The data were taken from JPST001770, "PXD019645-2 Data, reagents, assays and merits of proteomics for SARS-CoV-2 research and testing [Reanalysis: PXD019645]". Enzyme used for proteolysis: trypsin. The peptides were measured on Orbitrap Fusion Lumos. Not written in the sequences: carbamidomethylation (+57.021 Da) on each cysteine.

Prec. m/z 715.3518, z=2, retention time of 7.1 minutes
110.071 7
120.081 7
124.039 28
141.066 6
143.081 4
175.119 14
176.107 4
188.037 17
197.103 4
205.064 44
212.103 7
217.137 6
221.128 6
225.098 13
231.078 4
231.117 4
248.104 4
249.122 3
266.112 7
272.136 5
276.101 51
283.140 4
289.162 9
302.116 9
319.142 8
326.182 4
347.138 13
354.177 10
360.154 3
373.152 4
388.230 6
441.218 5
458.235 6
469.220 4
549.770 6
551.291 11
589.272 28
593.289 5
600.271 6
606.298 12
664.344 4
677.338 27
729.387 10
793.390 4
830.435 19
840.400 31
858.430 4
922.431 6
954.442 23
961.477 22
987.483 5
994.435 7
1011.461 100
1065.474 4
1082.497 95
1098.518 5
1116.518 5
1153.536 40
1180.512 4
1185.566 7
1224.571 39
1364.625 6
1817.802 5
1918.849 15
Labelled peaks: y1 +R (175.119) | y4 +PGE (458.235) | y7 +SLA (729.387) | y8 +T (830.435) | y9 +M (961.477) | y10^2 +H (549.770) | y11 +S (1185.566) | y11^2 (593.289) | b4 (469.220) | a2 (217.137) | imm H (110.071)
Matches:
* MISHMTSLAPGER 0.99
Chemical formula: C59H100N18O19S2; Backbone bonds with an ion: 7 of 12; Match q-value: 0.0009; Neutral mass: 1428.689 Da; Residues whose order the peaks leave open: M1-I2, S7-A9, P10-E12